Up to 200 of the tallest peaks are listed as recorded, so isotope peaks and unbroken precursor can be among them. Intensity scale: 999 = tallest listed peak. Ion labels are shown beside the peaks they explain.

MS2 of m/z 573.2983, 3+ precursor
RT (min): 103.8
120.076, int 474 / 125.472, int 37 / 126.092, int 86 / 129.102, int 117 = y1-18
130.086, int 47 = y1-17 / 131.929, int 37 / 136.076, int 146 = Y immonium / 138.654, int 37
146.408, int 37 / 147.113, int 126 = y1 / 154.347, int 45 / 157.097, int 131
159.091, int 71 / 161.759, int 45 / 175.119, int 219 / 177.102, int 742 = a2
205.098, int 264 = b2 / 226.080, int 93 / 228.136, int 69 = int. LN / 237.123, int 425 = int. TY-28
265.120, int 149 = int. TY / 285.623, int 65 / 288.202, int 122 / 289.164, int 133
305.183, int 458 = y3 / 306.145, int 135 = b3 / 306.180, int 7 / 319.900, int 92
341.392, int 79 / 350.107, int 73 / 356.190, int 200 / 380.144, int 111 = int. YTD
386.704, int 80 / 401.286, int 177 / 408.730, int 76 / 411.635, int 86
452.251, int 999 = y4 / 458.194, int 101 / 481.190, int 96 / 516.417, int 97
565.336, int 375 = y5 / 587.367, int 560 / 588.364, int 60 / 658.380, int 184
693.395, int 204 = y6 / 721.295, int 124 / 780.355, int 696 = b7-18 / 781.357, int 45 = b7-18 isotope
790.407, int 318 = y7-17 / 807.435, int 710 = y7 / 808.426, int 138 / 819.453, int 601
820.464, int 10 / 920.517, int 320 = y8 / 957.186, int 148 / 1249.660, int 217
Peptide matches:
- GFTYTDILNQLFGTK (99%)
Mods: none
Elemental formula: C80H120N18O24
Calculated mass: 1716.8723 Da
Error: +0.5 ppm
Share of listed intensity explained: 57%
Bond coverage: 9 of 14
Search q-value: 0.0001
Protein match: 2-oxoisovalerate dehydrogenase subunit alpha (PF3D7_1312600, Q8IEJ6)
Location: 150-164
Organism: Plasmodium falciparum

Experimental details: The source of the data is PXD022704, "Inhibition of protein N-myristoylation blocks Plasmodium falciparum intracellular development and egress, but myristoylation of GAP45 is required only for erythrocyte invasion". Sample: Plasmodium falciparum 3D7. Sample details: strain: 3D7; material: schizont-stage parasites (saponin-lysed infected erythrocytes); treatment: vehicle (DMSO); time: 11 hours labelling, 34 to 45 hours post-invasion; medium: RPMI 1640 with Albumax II; extract: YnMyr-labelled proteins, neutravidin enriched. Digested with trypsin. The instrument in this experiment was Q Exactive.